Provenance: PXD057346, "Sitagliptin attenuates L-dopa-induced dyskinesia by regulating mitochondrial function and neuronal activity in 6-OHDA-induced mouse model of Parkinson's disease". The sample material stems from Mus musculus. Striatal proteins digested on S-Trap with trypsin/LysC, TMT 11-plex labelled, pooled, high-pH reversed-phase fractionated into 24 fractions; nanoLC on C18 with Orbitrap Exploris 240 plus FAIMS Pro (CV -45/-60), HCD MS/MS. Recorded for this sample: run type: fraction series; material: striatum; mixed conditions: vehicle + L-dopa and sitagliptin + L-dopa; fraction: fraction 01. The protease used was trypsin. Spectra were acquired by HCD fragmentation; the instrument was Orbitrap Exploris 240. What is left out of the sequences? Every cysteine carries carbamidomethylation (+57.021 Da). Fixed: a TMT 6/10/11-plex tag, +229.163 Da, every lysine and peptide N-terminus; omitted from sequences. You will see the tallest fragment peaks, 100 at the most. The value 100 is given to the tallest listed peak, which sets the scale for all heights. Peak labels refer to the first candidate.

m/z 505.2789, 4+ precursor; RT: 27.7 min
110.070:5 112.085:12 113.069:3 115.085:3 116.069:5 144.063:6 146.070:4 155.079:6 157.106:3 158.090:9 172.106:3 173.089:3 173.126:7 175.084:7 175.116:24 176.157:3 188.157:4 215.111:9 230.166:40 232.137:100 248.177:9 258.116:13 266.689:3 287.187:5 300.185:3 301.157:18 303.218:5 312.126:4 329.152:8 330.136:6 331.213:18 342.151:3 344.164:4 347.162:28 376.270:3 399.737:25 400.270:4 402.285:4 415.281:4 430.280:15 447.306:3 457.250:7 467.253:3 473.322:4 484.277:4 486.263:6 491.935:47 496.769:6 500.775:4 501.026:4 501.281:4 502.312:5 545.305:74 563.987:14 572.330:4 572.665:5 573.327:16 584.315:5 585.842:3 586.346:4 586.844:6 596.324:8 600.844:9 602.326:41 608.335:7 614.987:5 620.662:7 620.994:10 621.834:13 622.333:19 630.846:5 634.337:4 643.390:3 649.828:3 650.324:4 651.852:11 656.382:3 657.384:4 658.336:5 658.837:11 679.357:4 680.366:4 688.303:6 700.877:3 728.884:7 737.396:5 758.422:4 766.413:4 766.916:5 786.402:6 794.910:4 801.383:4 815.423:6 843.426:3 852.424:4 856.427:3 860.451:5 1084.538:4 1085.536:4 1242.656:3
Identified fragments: 175.116 [y1 +R]; 232.137 [y2 +G]; 347.162 [y3 +D]; 737.396 [y11 2+]; 491.935 [y11 3+]; 794.910 [y12 2+ +D]; 331.213 [b1 +T]; 430.280 [b2 +V]; 545.305 [b3 +D]; 602.326 [b4 +G]; 843.426 [b7 +PSG]; 600.844 [b8 2+ +K]; 657.384 [b9 2+ +L]; 758.422 [b10 2+ +W[Oxidation]]; 596.324 [b12 3+ +RD]; 157.106 [y1-H2O]; 158.090 [y1-NH3]; 215.111 [y2-NH3]; 329.152 [y3-H2O]; 330.136 [y3-NH3]; 688.303 [y5-NH3]; 344.164 [y5-H2O 2+]; 801.383 [y6-NH3]; 608.335 [y8-NH3 2+]; 651.852 [y9-NH3 2+]; 728.884 [y11-NH3 2+]; 786.402 [y12-NH3 2+]; 584.315 [b4-H2O]; 303.218 [a1]; 402.285 [a2]; 500.775 [precursor-H2O 4+]; 501.026 [precursor-NH3 4+]; 155.079 [internal GP]; 415.281 [internal GK]; 502.312 [internal SGK]; 112.085 [imm(R-NH3)]; 230.166 [intact tag]; 501.281 [precursor-NH3 4+ M+1]
Possible peptides: {"TVDGPSGKLW[Oxidation]RDGR": "strong"}
Mods: oxidation on W10 | Molecular formula: C82[13C]8H146N24[15N]2O26 | Precursor mass error: -12.2 ppm | Intensity explained: 60% | Bond coverage: 11 of 13 | Order taken from the database: P5-G7